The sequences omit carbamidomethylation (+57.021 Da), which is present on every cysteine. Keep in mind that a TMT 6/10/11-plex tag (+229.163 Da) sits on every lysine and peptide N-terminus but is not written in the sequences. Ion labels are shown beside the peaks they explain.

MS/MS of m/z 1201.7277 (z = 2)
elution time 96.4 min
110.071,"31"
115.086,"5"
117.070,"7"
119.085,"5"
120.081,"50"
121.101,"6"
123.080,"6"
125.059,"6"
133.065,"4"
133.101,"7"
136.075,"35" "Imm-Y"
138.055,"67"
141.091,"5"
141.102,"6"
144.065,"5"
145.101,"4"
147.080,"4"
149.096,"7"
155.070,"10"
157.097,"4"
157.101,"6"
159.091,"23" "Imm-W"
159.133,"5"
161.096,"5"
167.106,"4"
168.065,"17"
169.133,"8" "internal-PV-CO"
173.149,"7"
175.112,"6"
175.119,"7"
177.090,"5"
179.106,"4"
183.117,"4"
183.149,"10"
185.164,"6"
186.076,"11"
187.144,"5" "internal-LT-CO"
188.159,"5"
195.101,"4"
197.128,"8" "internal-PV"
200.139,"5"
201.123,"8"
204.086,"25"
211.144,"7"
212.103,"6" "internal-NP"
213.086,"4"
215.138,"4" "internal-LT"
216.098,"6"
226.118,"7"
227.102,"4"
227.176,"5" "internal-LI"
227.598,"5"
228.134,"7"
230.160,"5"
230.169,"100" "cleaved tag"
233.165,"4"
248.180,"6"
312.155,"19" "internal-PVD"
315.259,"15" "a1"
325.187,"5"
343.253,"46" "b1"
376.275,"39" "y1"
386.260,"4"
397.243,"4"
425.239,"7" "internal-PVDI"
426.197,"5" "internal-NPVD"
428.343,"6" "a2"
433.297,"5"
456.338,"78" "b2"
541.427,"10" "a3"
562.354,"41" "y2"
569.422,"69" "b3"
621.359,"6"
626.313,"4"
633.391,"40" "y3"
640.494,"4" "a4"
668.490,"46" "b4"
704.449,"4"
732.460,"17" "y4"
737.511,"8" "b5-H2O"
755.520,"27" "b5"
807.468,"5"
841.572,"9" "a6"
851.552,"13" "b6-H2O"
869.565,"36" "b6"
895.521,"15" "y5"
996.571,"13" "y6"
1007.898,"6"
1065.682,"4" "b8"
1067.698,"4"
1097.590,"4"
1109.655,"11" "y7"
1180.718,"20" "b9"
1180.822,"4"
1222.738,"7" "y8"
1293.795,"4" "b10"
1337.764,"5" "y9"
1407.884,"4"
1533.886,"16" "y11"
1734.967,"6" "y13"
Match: LLIVSNPVDILTYVAWK
Reliability: confident
Also possible: none in contention
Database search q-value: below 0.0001
From protein: L-lactate dehydrogenase A chain (Ldha, P06151)
Protein's organism: Mus musculus
Order not fixed by the main ion series: P7-V8

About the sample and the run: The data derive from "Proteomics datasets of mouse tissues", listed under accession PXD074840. The material is from Mus musculus. Experimental condition: strain: C57BL/6N; sex: male and female mixed in TMT set. Peptides were produced with trypsin as the protease. The spectra come from Orbitrap Exploris 240, and fragmentation was by HCD.